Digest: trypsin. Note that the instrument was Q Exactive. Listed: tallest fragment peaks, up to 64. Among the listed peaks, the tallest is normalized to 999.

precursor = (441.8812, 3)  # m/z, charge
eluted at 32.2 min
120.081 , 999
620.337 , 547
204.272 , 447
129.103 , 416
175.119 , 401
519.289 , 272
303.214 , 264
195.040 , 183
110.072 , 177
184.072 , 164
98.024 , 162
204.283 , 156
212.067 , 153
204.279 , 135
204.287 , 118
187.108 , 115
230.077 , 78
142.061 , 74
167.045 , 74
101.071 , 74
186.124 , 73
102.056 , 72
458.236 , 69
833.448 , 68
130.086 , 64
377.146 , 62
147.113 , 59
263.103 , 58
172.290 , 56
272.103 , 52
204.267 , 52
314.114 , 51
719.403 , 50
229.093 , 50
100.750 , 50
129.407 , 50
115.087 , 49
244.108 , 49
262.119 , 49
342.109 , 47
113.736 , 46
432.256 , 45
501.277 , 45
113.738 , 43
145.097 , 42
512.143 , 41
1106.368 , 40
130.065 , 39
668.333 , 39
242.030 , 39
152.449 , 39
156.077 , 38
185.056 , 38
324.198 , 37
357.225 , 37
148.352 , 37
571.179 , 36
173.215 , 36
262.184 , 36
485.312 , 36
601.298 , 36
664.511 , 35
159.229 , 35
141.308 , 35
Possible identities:
1) NNFDNVTSEKR	0.99
Calculated mass: 1322.6215 Da; Mass error: +0.2 ppm; Share of listed intensity explained: 45%; Neutral mass: 1322.622 Da
Fragment assignments: 175.119 y1 +R | 303.214 y2 +K | 432.256 y3 +E | 519.289 y4 +S | 620.337 y5 +T | 719.403 y6 +V | 833.448 y7 +N | 229.093 b2 +NN | 501.277 y4-H2O | 212.067 b2-NH3 | 230.077 internal-DN | 262.119 internal-NF | 263.103 internal-FD | 377.146 internal-NFD | 102.056 imm E | 120.081 imm F